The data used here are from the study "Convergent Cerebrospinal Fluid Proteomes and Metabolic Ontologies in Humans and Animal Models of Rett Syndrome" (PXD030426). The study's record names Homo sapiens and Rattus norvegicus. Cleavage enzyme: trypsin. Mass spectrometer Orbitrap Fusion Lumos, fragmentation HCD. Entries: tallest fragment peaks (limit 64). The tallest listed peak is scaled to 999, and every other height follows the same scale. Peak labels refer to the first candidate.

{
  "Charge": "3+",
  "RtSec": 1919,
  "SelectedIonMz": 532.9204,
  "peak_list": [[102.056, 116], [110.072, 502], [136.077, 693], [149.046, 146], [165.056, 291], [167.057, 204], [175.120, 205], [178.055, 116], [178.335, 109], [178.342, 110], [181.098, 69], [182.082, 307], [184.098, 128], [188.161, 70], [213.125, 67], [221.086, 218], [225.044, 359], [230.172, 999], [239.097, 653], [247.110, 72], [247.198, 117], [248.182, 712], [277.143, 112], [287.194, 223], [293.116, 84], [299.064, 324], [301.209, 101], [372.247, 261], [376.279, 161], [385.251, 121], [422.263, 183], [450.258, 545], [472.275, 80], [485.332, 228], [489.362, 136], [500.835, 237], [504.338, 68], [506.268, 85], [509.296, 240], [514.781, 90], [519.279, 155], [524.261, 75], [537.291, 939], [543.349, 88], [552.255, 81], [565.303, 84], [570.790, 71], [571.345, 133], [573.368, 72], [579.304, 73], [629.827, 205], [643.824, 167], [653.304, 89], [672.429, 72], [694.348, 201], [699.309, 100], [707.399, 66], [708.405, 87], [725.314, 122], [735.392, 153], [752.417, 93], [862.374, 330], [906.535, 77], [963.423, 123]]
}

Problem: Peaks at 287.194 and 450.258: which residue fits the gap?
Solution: Here the gap is 163.064, a match for tyrosine (Y) with its residue mass of 163.063.

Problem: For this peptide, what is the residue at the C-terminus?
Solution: Residue: tyrosine (Y).

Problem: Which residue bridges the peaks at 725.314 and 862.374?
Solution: Spacing 137.060 -> histidine (H), residue mass 137.059.

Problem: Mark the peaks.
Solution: 182.082 (y1), 725.314 (y5), 862.374 (y6), 963.423 (y7), 287.194 (b1), 450.258 (b2), 537.291 (b3), 735.392 (b5), 514.781 (b7++), 579.304 (b8++), 643.824 (b9++), 293.116 (y2-H2O), 519.279 (b3-H2O), 506.268 (b7-NH3++), 570.790 (b8-NH3++), 422.263 (a2), 509.296 (a3), 707.399 (a5), 524.261 (internal THRE), 552.255 (internal HREE), 102.056 (imm. E), 110.072 (imm. H), 136.077 (imm. Y), 230.172 (cleaved tag)

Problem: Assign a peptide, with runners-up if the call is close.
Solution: (tmt)-GYSPTHREEEY
Confidence: 0.99

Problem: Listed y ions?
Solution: y1, y5, y6 and y7.

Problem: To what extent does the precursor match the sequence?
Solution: The calculated m/z equals 532.9212; accordingly, the error equals -1.6 ppm.

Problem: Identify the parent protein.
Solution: Filaggrin (FLG, P20930, Homo sapiens), residues 163 to 173.